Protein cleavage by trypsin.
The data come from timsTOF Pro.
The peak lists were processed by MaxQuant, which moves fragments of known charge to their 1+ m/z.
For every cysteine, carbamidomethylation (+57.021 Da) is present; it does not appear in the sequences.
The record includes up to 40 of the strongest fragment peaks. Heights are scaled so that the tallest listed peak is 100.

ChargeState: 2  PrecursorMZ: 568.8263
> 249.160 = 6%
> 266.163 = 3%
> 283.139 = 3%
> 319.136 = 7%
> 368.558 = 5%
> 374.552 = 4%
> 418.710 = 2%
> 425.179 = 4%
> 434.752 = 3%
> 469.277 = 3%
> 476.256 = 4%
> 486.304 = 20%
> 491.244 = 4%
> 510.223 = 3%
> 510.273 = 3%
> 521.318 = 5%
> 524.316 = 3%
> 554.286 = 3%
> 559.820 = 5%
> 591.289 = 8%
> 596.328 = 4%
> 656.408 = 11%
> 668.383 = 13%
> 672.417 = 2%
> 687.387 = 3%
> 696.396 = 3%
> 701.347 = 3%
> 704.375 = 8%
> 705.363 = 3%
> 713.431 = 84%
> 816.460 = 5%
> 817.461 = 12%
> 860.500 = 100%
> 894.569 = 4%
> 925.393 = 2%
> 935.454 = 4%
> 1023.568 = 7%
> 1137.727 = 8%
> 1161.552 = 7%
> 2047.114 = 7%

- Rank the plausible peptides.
  IYFGGLPTLR (firm)

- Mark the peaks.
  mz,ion
486.304,y4
656.408,y6
713.431,y7
860.500,y8
1023.568,y9
469.277,y4-NH3
249.160,a2
559.820,prec-H2O^2+
425.179,internal YFGG

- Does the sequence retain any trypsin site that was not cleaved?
  Zero missed sites.

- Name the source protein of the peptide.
  Laminin subunit alpha-2 (LAMA2, P24043), residues 2468 to 2477.